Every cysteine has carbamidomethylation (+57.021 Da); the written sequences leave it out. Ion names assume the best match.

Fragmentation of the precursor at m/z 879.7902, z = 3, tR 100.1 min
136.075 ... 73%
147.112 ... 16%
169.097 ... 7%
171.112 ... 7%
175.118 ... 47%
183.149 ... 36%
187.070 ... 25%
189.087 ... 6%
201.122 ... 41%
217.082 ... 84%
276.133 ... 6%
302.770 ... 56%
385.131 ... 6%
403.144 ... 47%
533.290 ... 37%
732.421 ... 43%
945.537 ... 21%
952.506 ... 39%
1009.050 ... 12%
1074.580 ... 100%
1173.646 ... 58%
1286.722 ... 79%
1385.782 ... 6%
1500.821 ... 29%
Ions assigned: y1 +K = 147.112, y7 = 732.421, y9 +NV = 945.537, y10 +E = 1074.580, y11 +V = 1173.646, y12 +L = 1286.722, y13 +V = 1385.782, y14 +D = 1500.821, y18++ = 952.506, y19++ +L = 1009.050, b2 +TD = 217.082, b4 +AD = 403.144, b4-H2O = 385.131, a2 = 189.087, int LG = 171.112, int DA = 187.070, int VT = 201.122, int FQ = 276.133
Call: TDADAFLGAFQDVLVENVTKGEAVK - 99%
Modifications: none
Elemental formula: C117H185N29O40
Calculated mass: 2636.3334 Da
Error: +5.8 ppm
Matched intensity: 71%
Cleavages seen: 12 of 24
Observed mass: 2636.349 Da

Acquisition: Experimental condition: organism: Homo sapiens (ancient); material: dental calculus; extract: demineralized, SP3 protein extraction. The sample was digested using trypsin. Instrument of acquisition: Q Exactive.